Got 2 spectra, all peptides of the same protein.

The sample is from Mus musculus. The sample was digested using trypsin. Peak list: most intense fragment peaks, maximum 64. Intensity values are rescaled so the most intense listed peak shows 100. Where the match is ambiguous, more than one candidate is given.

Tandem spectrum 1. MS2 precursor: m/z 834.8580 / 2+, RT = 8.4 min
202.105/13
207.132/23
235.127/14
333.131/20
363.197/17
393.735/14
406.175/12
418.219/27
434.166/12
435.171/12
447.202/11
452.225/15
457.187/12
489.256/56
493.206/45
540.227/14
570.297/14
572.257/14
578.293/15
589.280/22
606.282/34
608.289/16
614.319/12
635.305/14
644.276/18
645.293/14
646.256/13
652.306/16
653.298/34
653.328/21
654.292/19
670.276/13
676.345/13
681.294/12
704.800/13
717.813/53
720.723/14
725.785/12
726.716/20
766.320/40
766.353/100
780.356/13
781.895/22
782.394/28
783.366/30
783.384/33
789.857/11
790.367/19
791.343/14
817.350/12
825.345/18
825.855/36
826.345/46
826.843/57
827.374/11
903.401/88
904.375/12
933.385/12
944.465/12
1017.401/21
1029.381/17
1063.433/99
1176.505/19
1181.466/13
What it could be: {"SFEELC[+57.0215]HNYAQDR": 0.99}
Matched peaks: 540.227 (internal ELC[+57.0215]H), 606.282 (b5+), 644.276 (y10-H2O++), 652.306 (y5+), 653.298 (y10++), 681.294 (b11-H2O++), 717.813 (y11++), 766.320 (b6+), 766.353 (y6+), 791.343 (y12++), 825.855 (parent-H2O++), 826.345 (parent-NH3++), 826.843 (parent-NH3++ 13C), 903.401 (y7+), 1017.401 (b8+), 1063.433 (y8+), 1176.505 (y9+)

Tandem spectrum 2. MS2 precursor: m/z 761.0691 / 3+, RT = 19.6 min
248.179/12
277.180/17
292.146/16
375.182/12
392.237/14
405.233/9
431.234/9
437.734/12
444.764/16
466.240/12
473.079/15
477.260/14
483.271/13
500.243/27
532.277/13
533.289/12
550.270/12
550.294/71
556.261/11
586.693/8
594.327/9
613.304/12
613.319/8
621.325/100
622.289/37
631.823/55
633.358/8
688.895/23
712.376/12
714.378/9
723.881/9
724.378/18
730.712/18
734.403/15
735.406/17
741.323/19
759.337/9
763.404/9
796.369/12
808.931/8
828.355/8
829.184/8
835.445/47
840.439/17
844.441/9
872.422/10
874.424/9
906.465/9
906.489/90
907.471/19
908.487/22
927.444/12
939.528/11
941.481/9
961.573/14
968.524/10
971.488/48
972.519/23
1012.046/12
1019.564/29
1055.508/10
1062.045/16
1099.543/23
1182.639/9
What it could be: {"[+57.0215]-TTSFQHLVQYLATIAGTSGTK": 0.85}
Matched peaks: 375.182 (y4-NH3+), 532.277 (y6-H2O+), 550.270 (b9++), 621.325 (y7+), 622.289 (b5+), 631.823 (b10++), 723.881 (b12++), 734.403 (y8+), 741.323 (b6-H2O+), 759.337 (b6+), 835.445 (y9+), 872.422 (b7+), 906.489 (y10+), 971.488 (b8+), 1019.564 (y11+), 1062.045 (y20++), 1099.543 (b9+), 1182.639 (y12+)

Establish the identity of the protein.
Unconventional myosin-XVIIIa (Myo18a, Q9JMH9).